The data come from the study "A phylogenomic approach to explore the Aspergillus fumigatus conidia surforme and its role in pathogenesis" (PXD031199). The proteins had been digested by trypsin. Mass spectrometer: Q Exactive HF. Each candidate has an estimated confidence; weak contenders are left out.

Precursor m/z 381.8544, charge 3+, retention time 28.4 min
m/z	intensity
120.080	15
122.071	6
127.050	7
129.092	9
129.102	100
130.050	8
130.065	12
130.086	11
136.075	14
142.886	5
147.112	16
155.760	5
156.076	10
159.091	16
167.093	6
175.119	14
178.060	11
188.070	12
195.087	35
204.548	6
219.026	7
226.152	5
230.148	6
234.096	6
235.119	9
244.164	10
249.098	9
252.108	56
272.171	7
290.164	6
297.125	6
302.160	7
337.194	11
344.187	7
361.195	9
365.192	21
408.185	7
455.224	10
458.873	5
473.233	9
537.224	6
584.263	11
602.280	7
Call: GHGLIEENM(ox)K (firm)
Chemical formula: C47H78N14O17S
Mass error: +2.1 ppm
Intensity explained: 51%
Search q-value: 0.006
Measured neutral mass: 1142.541 Da
Residues whose order the peaks leave open: G1-H2, I5-E7, N8-M9
Assignments:
y1-H2O: 129.102
y1-NH3: 130.086
y1: 147.112
a2: 167.093
b2: 195.087
y2-CH4SO: 230.148
b3-H2O: 234.096
b3: 252.108
a4: 337.194
b4: 365.192
y3: 408.185
y4-CH4SO: 473.233